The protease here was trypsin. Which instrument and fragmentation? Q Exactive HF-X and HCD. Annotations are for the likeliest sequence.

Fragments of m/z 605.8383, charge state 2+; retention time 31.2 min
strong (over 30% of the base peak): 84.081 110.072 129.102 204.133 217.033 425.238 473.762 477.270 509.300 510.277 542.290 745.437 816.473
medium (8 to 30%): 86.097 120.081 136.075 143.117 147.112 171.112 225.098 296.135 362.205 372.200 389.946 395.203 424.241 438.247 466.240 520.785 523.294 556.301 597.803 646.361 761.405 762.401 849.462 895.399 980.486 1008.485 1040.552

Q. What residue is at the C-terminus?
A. Phenylalanine, symbol F.

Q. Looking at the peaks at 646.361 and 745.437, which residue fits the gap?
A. The spacing of 99.076 matches valine (V), whose residue mass is 99.068.

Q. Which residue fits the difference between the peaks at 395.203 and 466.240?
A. The spacing of 71.037 matches alanine (A), whose residue mass is 71.037.

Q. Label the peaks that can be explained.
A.
362.21 → y3
646.36 → y5
745.44 → y6
816.47 → y7
477.27 → y8(2+)
1040.55 → y9
520.79 → y9(2+)
556.30 → y10(2+)
171.11 → b2
395.20 → b4
466.24 → b5
849.46 → b8
425.24 → b8(2+)
473.76 → b9(2+)
523.29 → b10(2+)
143.12 → a2
438.25 → a5
225.10 → internal SH
296.14 → internal ASH
110.07 → imm(H)
120.08 → imm(F)

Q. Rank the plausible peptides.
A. VASHAVRQPVF
Reliability: 99%